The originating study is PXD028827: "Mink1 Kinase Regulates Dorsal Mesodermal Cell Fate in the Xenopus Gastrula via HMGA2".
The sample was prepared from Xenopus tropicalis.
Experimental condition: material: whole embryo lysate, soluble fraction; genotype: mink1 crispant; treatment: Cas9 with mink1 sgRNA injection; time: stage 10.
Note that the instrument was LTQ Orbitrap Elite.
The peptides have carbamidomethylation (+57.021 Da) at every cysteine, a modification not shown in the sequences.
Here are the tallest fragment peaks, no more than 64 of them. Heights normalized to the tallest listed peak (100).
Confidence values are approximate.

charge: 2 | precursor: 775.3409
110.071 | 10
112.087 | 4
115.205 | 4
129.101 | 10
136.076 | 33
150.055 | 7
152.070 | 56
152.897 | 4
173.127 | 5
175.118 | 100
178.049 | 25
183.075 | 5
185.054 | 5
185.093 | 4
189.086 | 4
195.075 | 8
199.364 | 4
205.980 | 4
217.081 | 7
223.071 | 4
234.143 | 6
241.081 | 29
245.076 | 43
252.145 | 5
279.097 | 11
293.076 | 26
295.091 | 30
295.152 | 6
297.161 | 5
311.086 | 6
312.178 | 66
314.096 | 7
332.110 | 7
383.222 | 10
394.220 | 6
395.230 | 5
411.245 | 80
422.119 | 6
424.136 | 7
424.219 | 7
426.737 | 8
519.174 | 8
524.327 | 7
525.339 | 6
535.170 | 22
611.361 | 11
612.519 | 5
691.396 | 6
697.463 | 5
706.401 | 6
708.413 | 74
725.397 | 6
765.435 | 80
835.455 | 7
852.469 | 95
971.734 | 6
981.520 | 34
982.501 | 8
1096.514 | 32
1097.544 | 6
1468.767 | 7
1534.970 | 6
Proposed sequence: PEY(+79.97)DEAGPSIVHR (high, 99%)
Modified residues: phosphorylation on Y3 | Formula: C64H97N18O25P | Theoretical neutral mass: 1548.6610 Da | Mass error: +4.0 ppm | Intensity explained: 49% | Bonds covered: 7 of 12
Fragment matches:
110.071 | 10 imm. H
112.087 | 4 imm. R-NH3
115.205 | 4 ?
129.101 | 10 ?
136.076 | 33 imm. Y
150.055 | 7 ?
152.070 | 56 ?
152.897 | 4 ?
173.127 | 5 ?
175.118 | 100 y1
178.049 | 25 ?
183.075 | 5 ?
185.054 | 5 ?
185.093 | 4 int PS
189.086 | 4 ?
195.075 | 8 ?
199.364 | 4 ?
205.980 | 4 ?
217.081 | 7 int DE-CO
223.071 | 4 ?
234.143 | 6 ?
241.081 | 29 ?
245.076 | 43 int DE
252.145 | 5 ?
279.097 | 11 ?
293.076 | 26 ?
295.091 | 30 ?
295.152 | 6 y2-NH3
297.161 | 5 ?
311.086 | 6 ?
312.178 | 66 y2
314.096 | 7 ?
332.110 | 7 ?
383.222 | 10 y7²⁺
394.220 | 6 y3-NH3
395.230 | 5 ?
411.245 | 80 y3
422.119 | 6 ?
424.136 | 7 ?
424.219 | 7 ?
426.737 | 8 ?
519.174 | 8 ?
524.327 | 7 y4
525.339 | 6 ?
535.170 | 22 ?
611.361 | 11 y5
612.519 | 5 ?
691.396 | 6 ?
697.463 | 5 ?
706.401 | 6 ?
708.413 | 74 y6
725.397 | 6 ?
765.435 | 80 y7
835.455 | 7 ?
852.469 | 95 ?
971.734 | 6 ?
981.520 | 34 ?
982.501 | 8 ?
1096.514 | 32 ?
1097.544 | 6 ?
1468.767 | 7 ?
1534.970 | 6 ?